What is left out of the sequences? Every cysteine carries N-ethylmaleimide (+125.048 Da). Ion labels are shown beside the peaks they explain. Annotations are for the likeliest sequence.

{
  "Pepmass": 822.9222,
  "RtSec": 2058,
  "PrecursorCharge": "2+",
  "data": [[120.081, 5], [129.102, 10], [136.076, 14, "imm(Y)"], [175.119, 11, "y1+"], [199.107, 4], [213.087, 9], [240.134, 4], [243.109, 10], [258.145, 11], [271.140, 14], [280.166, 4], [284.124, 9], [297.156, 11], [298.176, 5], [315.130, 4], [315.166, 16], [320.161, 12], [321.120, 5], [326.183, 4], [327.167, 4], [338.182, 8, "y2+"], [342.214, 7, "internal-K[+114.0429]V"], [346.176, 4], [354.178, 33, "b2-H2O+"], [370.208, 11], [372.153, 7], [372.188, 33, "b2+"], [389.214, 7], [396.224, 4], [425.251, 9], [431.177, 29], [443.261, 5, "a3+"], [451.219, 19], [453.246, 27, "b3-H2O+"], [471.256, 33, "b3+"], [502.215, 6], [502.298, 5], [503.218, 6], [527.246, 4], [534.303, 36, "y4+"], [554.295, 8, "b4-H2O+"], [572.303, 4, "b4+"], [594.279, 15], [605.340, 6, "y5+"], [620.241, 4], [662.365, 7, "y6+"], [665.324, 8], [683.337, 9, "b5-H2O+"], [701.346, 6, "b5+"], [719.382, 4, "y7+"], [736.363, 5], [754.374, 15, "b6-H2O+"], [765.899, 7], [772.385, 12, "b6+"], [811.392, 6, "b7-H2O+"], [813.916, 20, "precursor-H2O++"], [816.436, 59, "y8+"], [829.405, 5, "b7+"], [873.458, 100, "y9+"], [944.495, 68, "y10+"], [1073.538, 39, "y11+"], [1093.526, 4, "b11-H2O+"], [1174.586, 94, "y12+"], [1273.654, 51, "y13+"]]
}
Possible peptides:
  EK[+114.0429]VTEAGPGGAPVYR 0.99
Mods: a diglycine remnant of ubiquitin on K2
Chemical formula: C71H113N21O24
Calculated mass: 1643.8267 Da
Precursor mass error: +1.9 ppm
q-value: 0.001
Protein's organism: Caenorhabditis elegans
Specificity: one end was not made by the enzyme
Order taken from the database: E1-K2, P12-V13

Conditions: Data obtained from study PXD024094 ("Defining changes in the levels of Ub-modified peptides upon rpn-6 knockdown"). Source species: Caenorhabditis elegans. The sample: material: whole worms; genotype: wild type; time: day 5 of adulthood; extract: diGly (K-ε-GG) peptide enrichment; treatment: vector RNAi (control). Digest: trypsin. Instrument = Q Exactive HF; fragmentation = HCD.